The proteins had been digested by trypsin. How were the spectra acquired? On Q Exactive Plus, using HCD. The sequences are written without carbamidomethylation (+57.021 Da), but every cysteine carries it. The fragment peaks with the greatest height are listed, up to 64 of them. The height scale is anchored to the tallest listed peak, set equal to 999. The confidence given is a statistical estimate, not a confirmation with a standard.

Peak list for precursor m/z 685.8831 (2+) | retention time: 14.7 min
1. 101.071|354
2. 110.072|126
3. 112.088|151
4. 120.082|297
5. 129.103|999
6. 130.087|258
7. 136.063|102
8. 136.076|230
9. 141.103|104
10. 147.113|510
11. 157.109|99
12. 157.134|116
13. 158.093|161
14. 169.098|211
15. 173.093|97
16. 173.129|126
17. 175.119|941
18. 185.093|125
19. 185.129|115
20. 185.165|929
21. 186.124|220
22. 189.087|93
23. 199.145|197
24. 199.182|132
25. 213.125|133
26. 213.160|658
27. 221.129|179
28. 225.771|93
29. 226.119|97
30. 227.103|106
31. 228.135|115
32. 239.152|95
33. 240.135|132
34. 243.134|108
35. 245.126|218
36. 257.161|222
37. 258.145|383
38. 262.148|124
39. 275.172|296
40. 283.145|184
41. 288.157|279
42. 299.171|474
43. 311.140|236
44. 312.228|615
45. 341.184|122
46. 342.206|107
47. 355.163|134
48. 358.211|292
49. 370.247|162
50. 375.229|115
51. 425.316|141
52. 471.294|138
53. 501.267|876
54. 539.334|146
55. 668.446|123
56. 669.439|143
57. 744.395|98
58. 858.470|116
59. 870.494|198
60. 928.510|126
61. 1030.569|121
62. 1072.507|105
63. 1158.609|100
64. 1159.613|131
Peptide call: VLETALKDPEQK
Probability correct: 0.99
Modified residues: none; Cleavages seen: 7 of 11; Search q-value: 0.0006; Observed mass: 1369.752 Da; Stretches of unproven order: V1-L2, A5-L6, K7-D8, P9-E10
Identified fragments:
1. 101.071|354 imm. Q
2. 110.072|126 ?
3. 112.088|151 ?
4. 120.082|297 ?
5. 129.103|999 y1-H2O
6. 130.087|258 y1-NH3
7. 136.063|102 ?
8. 136.076|230 ?
9. 141.103|104 ?
10. 147.113|510 y1
11. 157.109|99 ?
12. 157.134|116 ?
13. 158.093|161 ?
14. 169.098|211 ?
15. 173.093|97 ?
16. 173.129|126 ?
17. 175.119|941 ?
18. 185.093|125 ?
19. 185.129|115 ?
20. 185.165|929 a2
21. 186.124|220 ?
22. 189.087|93 ?
23. 199.145|197 ?
24. 199.182|132 ?
25. 213.125|133 ?
26. 213.160|658 b2
27. 221.129|179 ?
28. 225.771|93 ?
29. 226.119|97 ?
30. 227.103|106 ?
31. 228.135|115 ?
32. 239.152|95 ?
33. 240.135|132 ?
34. 243.134|108 ?
35. 245.126|218 ?
36. 257.161|222 y2-H2O
37. 258.145|383 y2-NH3
38. 262.148|124 ?
39. 275.172|296 y2
40. 283.145|184 ?
41. 288.157|279 ?
42. 299.171|474 ?
43. 311.140|236 ?
44. 312.228|615 ?
45. 341.184|122 int. KDP
46. 342.206|107 b3
47. 355.163|134 int. PEQ
48. 358.211|292 ?
49. 370.247|162 ?
50. 375.229|115 ?
51. 425.316|141 ?
52. 471.294|138 ?
53. 501.267|876 y4
54. 539.334|146 ?
55. 668.446|123 ?
56. 669.439|143 ?
57. 744.395|98 y6
58. 858.470|116 ?
59. 870.494|198 b8
60. 928.510|126 y8
61. 1030.569|121 ?
62. 1072.507|105 ?
63. 1158.609|100 y10
64. 1159.613|131 y10 13C